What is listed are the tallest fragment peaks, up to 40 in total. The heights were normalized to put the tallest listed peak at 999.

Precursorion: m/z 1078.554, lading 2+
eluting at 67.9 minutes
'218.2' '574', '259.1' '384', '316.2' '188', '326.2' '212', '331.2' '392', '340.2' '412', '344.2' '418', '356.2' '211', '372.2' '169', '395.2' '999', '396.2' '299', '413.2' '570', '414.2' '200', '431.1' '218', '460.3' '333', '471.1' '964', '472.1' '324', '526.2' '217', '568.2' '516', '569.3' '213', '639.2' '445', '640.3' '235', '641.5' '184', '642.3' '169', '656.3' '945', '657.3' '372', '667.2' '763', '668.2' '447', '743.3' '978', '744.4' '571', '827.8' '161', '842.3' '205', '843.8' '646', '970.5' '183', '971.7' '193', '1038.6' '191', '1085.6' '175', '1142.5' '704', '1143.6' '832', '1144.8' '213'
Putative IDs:
* [-17.0265]-QLDMPVFSLGDQVSPVEIAK (confident, 99%)
Mods: cyclisation to pyroglutamate on the N-terminus
Elemental formula: C97H154N22O31S
Monoisotopic mass: 2155.0871 Da
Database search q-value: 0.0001
Protein match: Signal recognition particle protein (ffh, P37105)
Position in protein: 155-174
Taxon: Bacillus subtilis
Neutral mass: 2155.093 Da
Order taken from the database: Q1-D3, F7-L9, P15-V16, A19-K20
Peak annotations: y2 (218.2) | y3 (331.2) | b3 (340.2) | y4 (460.3) | b4 (471.1) | b4 M+1 (472.1) | b5 (568.2) | b5 M+1 (569.3) | y6 (656.3) | y6 M+1 (657.3) | b6 (667.2) | y7 (743.3) | y7 M+1 (744.4) | y8 (842.3) | y9 (970.5) | y10 (1085.6) | y11 (1142.5)

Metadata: The sample originates from Bacillus subtilis subsp. subtilis NCIB 3610 = ATCC 6051 = DSM 10. Peptides were generated by digestion with trypsin. The fragmentation method was HCD. Fragment tolerance: 0.5 m/z.